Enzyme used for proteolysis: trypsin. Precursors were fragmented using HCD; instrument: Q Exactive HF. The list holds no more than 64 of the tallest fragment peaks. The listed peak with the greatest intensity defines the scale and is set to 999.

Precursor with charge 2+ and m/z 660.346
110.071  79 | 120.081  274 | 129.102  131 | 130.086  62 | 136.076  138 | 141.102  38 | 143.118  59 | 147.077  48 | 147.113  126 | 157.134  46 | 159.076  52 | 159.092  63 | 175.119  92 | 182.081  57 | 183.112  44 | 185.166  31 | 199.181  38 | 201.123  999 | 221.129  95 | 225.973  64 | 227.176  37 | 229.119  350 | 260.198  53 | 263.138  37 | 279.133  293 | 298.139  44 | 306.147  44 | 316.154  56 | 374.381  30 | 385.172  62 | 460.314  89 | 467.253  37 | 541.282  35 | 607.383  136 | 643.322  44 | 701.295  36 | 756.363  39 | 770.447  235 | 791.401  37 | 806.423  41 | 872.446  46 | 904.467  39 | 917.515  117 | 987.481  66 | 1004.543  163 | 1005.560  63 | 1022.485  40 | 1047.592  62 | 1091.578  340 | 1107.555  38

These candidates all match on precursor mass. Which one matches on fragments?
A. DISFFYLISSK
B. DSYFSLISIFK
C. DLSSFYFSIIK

It is C, DLSSFYFSIIK. In terms of matched b and y ions, the counts are 5 for A, 2 for B and 10 for C.

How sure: 99%
Fragment annotation: 120.081 imm F, 129.102 y1-H2O, 130.086 y1-NH3, 136.076 imm Y, 147.113 y1, 199.181 internal-II-CO, 201.123 a2, 227.176 internal-II, 229.119 b2, 260.198 y2, 298.139 b3-H2O, 316.154 b3, 385.172 b4-H2O, 460.314 y4, 607.383 y5, 770.447 y6, 917.515 y7, 1004.543 y8, 1091.578 y9